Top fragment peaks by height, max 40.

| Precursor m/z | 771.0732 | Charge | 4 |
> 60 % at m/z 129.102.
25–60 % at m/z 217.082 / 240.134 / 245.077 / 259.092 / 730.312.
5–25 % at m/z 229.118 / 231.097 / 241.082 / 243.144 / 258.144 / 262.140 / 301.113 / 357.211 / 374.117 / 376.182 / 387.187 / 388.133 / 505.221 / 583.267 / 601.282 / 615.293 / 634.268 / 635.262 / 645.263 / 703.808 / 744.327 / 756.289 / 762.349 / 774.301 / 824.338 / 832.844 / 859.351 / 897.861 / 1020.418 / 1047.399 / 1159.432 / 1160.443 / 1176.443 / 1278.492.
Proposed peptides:
1) DEEKVEEEGNEEEEKEEEEKEENKD [0.99]
Modifications: none
Calculated monoisotopic mass: 3080.2589 Da
Error: +1.5 ppm
Share of listed intensity explained: 69%
Precursor neutral mass: 3080.264 Da
Interpreted peaks: 262.140 y2, 376.182 y3, 505.221 y4, 634.268 y5, 762.349 y6, 703.808 y11²⁺, 832.844 y13²⁺, 245.077 b2, 374.117 b3, 601.282 b5, 730.312 b6, 859.351 b7, 1160.443 b19²⁺, 824.338 y13-NH3²⁺, 583.267 b5-H2O, 217.082 a2, 229.118 internal VE, 231.097 internal EE-CO, 240.134 internal EK-H2O, 241.082 internal EE-H2O, 243.144 internal NK, 258.144 internal EK, 259.092 internal EE, 301.113 internal EGN, 357.211 internal EKV, 387.187 internal EEK, 388.133 internal EEE

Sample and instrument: Sample species: Homo sapiens. Conditions of this sample: clinical group: histologically normal; time: adult; material: ovary; extract: basic reversed-phase peptide fractionation; method: basic reversed-phase fractionation, LTQ Orbitrap Elite; fraction: 07. Precursor fragmentation: HCD.